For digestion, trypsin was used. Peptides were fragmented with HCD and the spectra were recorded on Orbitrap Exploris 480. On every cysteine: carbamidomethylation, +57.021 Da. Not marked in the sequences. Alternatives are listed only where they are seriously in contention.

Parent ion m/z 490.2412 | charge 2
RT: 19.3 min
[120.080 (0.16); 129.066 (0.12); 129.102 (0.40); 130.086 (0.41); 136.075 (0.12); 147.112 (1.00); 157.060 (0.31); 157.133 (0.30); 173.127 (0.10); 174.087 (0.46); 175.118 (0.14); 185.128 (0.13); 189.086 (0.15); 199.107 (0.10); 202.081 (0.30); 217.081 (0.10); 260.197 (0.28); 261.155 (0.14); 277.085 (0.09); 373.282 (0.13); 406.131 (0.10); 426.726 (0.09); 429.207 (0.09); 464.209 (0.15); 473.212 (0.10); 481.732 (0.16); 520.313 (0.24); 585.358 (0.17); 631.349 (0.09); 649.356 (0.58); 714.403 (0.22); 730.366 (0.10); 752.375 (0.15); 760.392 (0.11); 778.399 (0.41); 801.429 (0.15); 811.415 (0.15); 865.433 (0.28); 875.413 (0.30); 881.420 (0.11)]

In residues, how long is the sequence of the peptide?
Its length is 8 residues.

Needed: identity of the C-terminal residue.
That is lysine (K).

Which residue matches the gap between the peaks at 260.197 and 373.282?
With a residue mass of 113.084, leucine or isoleucine (L/I) matches the gap of 113.085.

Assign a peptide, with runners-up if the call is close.
NSEEM[Oxidation]IIK
Conf.: 99%

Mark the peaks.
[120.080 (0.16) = none; 129.066 (0.12) = none; 129.102 (0.40) = y1-H2O; 130.086 (0.41) = y1-NH3; 136.075 (0.12) = none; 147.112 (1.00) = y1; 157.060 (0.31) = none; 157.133 (0.30) = none; 173.127 (0.10) = none; 174.087 (0.46) = a2; 175.118 (0.14) = none; 185.128 (0.13) = none; 189.086 (0.15) = internal SE-CO; 199.107 (0.10) = none; 202.081 (0.30) = b2; 217.081 (0.10) = internal SE; 260.197 (0.28) = y2; 261.155 (0.14) = none; 277.085 (0.09) = internal EM[Oxidation]; 373.282 (0.13) = y3; 406.131 (0.10) = none; 426.726 (0.09) = none; 429.207 (0.09) = none; 464.209 (0.15) = none; 473.212 (0.10) = none; 481.732 (0.16) = precursor-NH3++; 520.313 (0.24) = y4; 585.358 (0.17) = y5-CH4SO; 631.349 (0.09) = y5-H2O; 649.356 (0.58) = y5; 714.403 (0.22) = y6-CH4SO; 730.366 (0.10) = none; 752.375 (0.15) = none; 760.392 (0.11) = y6-H2O; 778.399 (0.41) = y6; 801.429 (0.15) = y7-CH4SO; 811.415 (0.15) = none; 865.433 (0.28) = y7; 875.413 (0.30) = none; 881.420 (0.11) = none]